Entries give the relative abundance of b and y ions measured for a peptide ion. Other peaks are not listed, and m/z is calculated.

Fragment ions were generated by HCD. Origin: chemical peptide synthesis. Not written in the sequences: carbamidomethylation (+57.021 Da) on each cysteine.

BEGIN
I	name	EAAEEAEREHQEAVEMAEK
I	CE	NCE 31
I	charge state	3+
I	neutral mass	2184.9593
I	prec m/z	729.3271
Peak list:
• 147.1128, 55 "y1"
• 201.0870, 100 "b2"
• 272.1241, 24 "b3"
• 276.1554, 33 "y2"
• 347.1925, 32 "y3"
• 401.1667, 10 "b4"
• 478.2330, 41 "y4"
• 576.7495, 19 "b10++"
• 586.2742, 9 "y10++"
• 607.2756, 33 "y5"
• 640.7787, 36 "b11++"
• 705.3000, 35 "b12++"
• 706.3440, 26 "y6"
• 728.8461, 30 "y12++"
• 740.8186, 42 "b13++"
• 777.3811, 39 "y7"
• 790.3528, 36 "b14++"
• 793.3674, 18 "y13++"
• 828.8859, 75 "y14++"
• 854.8741, 45 "b15++"
• 886.3901, 7 "b8"
• 893.4072, 83 "y15++"
• 906.4237, 41 "y8"
• 920.3943, 23 "b16++"
• 955.9129, 7 "b17++"
• 957.9285, 49 "y16++"
• 993.4471, 97 "y17++"
• 1015.4327, 18 "b9"
• 1020.4342, 9 "b18++"
• 1028.9657, 13 "y18++"
• 1034.4823, 23 "y9"
• 1152.4916, 17 "b10"
END

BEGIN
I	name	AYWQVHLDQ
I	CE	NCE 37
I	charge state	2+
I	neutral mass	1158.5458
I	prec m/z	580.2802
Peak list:
• 147.0764, 43 "y1"
• 235.1077, 20 "b2"
• 262.1034, 20 "y2"
• 375.1874, 11 "y3"
• 393.1901, 12 "b6++"
• 421.1870, 7 "b3"
• 512.2463, 100 "y4"
• 549.2456, 5 "b4"
• 611.3148, 38 "y5"
• 648.3140, 6 "b5"
• 739.3734, 24 "y6"
• 925.4526, 30 "y7"
END

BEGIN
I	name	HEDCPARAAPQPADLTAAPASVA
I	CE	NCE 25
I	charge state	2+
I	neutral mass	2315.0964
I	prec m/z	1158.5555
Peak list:
• 267.1088, 5 "b2"
• 382.1357, 12 "b3"
• 444.2453, 54 "y5"
• 515.2824, 15 "y6"
• 542.1664, 2 "b4"
• 586.3195, 2 "y7"
• 687.3672, 4 "y8"
• 758.8335, 2 "b14++"
• 800.4512, 9 "y9"
• 815.3755, 4 "b15++"
• 865.8994, 7 "b16++"
• 901.4180, 19 "b17++"
• 936.9365, 100 "b18++"
• 985.4629, 4 "b19++"
• 1008.4316, 19 "b9"
• 1020.9814, 24 "b20++"
• 1064.4974, 25 "b21++"
• 1083.5681, 11 "y12"
• 1090.0260, 1 "y22++"
• 1114.0316, 50 "b22++"
• 1233.5430, 16 "b11"
• 1308.6794, 10 "y14"
• 1401.6328, 1 "b13"
• 1516.6598, 7 "b14"
• 1629.7438, 2 "b15"
• 1801.8286, 2 "b17"
• 1872.8657, 4 "b18"
END

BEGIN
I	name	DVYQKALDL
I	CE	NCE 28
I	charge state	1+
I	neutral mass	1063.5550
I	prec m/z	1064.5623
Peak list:
• 378.1660, 25 "b3"
• 506.2245, 29 "b4"
• 559.3450, 35 "y5"
• 634.3195, 15 "b5"
• 705.3566, 100 "b6"
• 818.4407, 67 "b7"
• 850.4669, 10 "y7"
• 933.4677, 51 "b8"
END